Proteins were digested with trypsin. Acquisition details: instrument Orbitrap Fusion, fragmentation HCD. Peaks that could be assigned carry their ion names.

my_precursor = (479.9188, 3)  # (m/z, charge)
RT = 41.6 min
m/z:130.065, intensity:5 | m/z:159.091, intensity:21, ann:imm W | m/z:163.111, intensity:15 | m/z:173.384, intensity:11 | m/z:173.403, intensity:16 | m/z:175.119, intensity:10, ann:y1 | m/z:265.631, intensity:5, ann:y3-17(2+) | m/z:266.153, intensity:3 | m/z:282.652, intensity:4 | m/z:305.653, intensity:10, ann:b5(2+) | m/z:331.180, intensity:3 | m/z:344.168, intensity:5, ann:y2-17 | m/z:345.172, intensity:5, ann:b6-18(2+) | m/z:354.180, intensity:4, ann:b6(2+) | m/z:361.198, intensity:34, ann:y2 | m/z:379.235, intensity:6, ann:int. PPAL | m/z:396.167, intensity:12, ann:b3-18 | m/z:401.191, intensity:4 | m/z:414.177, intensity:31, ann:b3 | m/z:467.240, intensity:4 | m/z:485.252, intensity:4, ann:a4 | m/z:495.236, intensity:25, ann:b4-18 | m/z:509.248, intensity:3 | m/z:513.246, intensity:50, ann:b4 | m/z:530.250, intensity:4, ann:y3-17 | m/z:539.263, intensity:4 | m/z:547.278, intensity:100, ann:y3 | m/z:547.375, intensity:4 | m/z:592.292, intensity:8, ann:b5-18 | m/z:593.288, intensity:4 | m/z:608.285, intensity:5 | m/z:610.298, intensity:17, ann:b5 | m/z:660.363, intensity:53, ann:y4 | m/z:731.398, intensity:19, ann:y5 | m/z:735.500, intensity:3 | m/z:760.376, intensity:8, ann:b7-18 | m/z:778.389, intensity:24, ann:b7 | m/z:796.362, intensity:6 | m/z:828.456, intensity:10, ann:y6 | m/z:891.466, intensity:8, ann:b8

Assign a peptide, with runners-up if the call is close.
1. EFHVPPALWWR (very high, 99%)

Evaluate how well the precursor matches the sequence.
m/z (calc) = 479.9191; error = -0.5 ppm.

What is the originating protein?
Demethylmenaquinone methyltransferase (ubiE4, A0A0D8FTQ8), residues 156 to 166.

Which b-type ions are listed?
b3, b4, b5, b6, b7 and b8.

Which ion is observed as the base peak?
That peak, m/z 547.278, is y3: the last 3 residues (WWR), charge 1+.